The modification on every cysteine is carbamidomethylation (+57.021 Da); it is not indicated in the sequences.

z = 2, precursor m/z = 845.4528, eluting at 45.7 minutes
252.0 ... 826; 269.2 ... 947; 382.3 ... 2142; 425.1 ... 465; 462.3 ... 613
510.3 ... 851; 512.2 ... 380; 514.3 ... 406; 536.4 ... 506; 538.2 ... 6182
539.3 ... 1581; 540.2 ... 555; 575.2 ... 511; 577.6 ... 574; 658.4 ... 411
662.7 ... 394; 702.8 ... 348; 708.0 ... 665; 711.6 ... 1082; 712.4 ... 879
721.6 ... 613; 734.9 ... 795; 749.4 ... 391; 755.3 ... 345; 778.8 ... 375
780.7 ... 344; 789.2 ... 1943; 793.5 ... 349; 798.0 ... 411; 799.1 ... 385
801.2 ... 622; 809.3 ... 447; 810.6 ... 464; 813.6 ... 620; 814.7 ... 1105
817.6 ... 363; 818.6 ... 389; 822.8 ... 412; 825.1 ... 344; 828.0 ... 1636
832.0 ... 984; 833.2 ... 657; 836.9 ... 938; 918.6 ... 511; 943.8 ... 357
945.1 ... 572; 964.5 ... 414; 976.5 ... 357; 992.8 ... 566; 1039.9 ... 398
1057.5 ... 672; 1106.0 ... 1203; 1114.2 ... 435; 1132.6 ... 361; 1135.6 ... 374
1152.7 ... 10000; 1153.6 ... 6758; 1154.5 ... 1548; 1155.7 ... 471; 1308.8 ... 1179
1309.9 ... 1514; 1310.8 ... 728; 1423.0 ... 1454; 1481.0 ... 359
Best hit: MHIGVPLETHIGETR - 99%
Elemental formula: C73H120N22O22S
Calculated mass: 1688.8668 Da
Precursor error: +14.3 ppm
Explained intensity: 50%
Bonds covered: 5 of 14
Observed mass: 1688.891 Da
Residues the ladder does not order: M1-H2, G4-V5, P6-T9, H10-I11, G12-R15
Peak identities: y10 (1152.7) | y10 isotope (1153.6) | b5 (538.2) | b3 (382.3) | b5 isotope (539.3) | y12 (1308.8) | y13^2+ (711.6) | b2 (269.2) | y6 (712.4) | a5 (510.3) | y4 (462.3) | y10-NH3 (1135.6)

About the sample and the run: Sample conditions: organism: Azotobacter chroococcum; strain: NCIMB 8003; material: cells. The digest was prepared with trypsin. Mass spectrometer Orbitrap Fusion, fragmentation CID. Fragment m/z values are accurate only to about 0.5.